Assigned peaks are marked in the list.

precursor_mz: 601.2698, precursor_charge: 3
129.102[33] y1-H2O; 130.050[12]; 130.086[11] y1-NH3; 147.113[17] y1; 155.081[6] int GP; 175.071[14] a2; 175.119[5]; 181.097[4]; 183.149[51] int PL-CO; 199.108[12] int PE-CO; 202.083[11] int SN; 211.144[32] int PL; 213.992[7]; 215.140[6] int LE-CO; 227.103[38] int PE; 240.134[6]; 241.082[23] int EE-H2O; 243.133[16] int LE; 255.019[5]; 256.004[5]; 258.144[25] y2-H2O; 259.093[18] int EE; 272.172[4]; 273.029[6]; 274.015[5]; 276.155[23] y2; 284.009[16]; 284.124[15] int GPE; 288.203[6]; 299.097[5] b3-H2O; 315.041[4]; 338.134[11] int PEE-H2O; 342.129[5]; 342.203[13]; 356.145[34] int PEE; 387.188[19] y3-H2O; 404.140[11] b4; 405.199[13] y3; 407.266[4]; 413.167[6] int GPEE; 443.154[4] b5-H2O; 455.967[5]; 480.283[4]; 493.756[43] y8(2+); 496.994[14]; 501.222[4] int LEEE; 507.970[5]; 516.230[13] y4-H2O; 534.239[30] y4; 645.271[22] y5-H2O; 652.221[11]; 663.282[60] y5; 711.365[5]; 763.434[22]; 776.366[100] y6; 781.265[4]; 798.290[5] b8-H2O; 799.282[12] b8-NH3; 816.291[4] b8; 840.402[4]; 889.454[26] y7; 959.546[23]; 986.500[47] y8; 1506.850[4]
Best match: DSNSGPEEPLLEEEEK
Conf.: confident
Elemental formula: C74H116N18O34
Calculated mass: 1800.7901 Da
Matched intensity: 80%
Cleavages seen: 9 of 15
Protein match: Reticulon-2 (RTN2, O75298)
Residues: 226-241

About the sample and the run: Taxon: Homo sapiens. Protease for the digest: trypsin. Fragmentation used: HCD.